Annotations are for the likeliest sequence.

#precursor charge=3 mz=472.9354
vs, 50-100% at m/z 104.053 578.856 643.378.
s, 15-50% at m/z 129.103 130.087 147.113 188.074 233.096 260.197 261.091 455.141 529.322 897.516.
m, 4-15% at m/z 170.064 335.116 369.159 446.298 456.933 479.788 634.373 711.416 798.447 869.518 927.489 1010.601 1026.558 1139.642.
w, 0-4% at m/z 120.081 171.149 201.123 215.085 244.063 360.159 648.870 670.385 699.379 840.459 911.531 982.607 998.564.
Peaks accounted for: y1 at 147.113, y2 at 260.197, y4 at 446.298, y8 2+ at 479.788, y9 2+ at 529.322, y10 2+ at 578.856, y11 2+ at 643.378, b2 at 261.091, b3 at 360.159, y1-H2O at 129.103, y1-NH3 at 130.087, y11-H2O 2+ at 634.373, a2 at 233.096, imm(M) at 104.053
Suggested sequence: MEVVNRIESVIK
Posterior probability: 99%
Elemental formula: C61H109N17O19S; Share of listed intensity explained: 69%; Cleavages seen: 7 of 11; Protein match: Terminal nucleotidyltransferase 4B (TENT4B, Q8NDF8); Measured neutral mass: 1415.784 Da

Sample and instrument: The sample analysed here came from Homo sapiens. Sample conditions: strain: U2OS; material: cells; method: Q Exactive HF; fraction: F5. Peptides were produced with trypsin as the protease. Fragmentation was carried out by HCD.